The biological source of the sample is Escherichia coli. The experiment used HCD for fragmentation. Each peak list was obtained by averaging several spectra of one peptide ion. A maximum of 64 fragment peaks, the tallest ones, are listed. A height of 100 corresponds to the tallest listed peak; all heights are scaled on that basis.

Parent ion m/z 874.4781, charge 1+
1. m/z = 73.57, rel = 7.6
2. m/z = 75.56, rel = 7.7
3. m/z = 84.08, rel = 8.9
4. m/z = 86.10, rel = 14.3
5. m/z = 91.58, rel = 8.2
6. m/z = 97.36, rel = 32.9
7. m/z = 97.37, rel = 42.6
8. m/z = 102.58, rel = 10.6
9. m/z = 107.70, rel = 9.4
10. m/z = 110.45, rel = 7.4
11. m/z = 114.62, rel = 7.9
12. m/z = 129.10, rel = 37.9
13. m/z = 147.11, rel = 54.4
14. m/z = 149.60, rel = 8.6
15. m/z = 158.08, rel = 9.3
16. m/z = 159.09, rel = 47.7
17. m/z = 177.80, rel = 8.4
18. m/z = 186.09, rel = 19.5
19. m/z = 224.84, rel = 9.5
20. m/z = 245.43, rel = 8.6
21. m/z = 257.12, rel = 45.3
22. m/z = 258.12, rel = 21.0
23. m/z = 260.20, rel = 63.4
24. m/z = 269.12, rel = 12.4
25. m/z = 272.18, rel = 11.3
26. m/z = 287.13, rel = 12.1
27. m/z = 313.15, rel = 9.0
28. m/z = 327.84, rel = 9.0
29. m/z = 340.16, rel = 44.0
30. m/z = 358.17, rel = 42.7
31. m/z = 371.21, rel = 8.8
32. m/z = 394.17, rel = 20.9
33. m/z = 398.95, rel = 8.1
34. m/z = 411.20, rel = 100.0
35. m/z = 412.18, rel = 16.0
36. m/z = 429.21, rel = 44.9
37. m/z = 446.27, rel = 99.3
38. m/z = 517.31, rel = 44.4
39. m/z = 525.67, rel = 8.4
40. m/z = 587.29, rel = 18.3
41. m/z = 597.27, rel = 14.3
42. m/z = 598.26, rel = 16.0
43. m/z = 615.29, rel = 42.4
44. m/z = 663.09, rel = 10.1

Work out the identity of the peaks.
147.11	y1+ +K
260.20	y2+ +L
446.27	y3+ +W
517.31	y4+ +A
186.09	b2+ +AN
257.12	b3+ +A
358.17	b4+ +T
429.21	b5+ +A
615.29	b6+ +W
129.10	y1-H2O+
340.16	b4-H2O+
411.20	b5-H2O+
412.18	b5-NH3+
597.27	b6-H2O+
598.26	b6-NH3+
587.29	a6+
258.12	internal AW
269.12	internal NAT-H2O
287.13	internal NAT
371.21	internal AWL
84.08	imm. K-NH3
86.10	imm. L/I
159.09	imm. W

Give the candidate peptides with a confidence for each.
- ANATAWLK (99%)